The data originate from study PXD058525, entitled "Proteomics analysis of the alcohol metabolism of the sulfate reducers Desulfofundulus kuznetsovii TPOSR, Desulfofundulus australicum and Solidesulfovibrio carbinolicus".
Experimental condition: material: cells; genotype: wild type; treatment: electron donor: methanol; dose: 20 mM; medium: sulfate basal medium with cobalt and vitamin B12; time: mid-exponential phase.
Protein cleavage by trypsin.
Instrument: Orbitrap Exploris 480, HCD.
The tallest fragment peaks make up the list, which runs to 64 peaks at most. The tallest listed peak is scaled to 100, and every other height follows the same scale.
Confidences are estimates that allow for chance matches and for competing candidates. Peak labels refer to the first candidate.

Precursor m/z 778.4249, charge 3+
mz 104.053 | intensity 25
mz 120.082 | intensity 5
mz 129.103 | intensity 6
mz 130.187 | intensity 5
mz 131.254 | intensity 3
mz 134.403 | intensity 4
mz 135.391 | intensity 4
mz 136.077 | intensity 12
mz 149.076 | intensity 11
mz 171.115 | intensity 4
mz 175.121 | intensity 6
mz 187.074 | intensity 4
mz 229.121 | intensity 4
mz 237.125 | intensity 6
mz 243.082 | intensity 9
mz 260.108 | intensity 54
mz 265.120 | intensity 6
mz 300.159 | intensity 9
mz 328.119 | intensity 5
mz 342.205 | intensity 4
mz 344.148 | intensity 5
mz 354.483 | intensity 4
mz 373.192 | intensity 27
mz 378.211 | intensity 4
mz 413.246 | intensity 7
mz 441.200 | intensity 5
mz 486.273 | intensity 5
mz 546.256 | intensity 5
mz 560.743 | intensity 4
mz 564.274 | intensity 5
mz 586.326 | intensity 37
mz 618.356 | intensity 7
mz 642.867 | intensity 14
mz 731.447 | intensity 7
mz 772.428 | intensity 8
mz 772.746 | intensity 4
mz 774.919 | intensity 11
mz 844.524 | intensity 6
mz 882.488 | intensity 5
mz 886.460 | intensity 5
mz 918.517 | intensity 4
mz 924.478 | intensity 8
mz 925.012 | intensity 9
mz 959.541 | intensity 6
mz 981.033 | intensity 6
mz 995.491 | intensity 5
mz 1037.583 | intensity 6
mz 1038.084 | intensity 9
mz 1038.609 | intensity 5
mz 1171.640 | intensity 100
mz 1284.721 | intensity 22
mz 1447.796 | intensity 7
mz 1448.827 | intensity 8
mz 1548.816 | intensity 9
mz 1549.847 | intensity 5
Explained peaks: [(175.121, "y1 +R"), (618.356, "y5"), (731.447, "y6 +L"), (844.524, "y7 +I"), (959.541, "y8 +D"), (1171.640, "y10 +PD"), (586.326, "y10++"), (1284.721, "y11 +L"), (642.867, "y11++"), (1447.796, "y12 +Y"), (1548.816, "y13 +T"), (774.919, "y13++"), (924.478, "y16++ +DAL"), (981.033, "y17++ +L"), (1037.583, "y18++ +L"), (260.108, "b2 +MQ"), (373.192, "b3 +L"), (486.273, "b4 +L"), (886.460, "b8"), (243.082, "b2-NH3"), (772.428, "precursor-H2O+++"), (772.746, "precursor-NH3+++"), (229.121, "int LD"), (237.125, "int TY-CO"), (265.120, "int TY"), (342.205, "int LLD"), (344.148, "int DDI"), (441.200, "int LPDD"), (104.053, "M immonium"), (136.077, "Y immonium"), (1038.084, "y18++ isotope")]
Candidate: MQLLDALTYLPDDILTKVDR
Probability correct: 0.99
Competing matches: nothing close
Monoisotopic mass: 2332.2348 Da
Precursor error: +7.7 ppm
Share of listed intensity explained: 77%
Observed mass: 2332.253 Da
Order not fixed by the main ion series: M1-Q2, D5-L7, P11-D12, T16-D19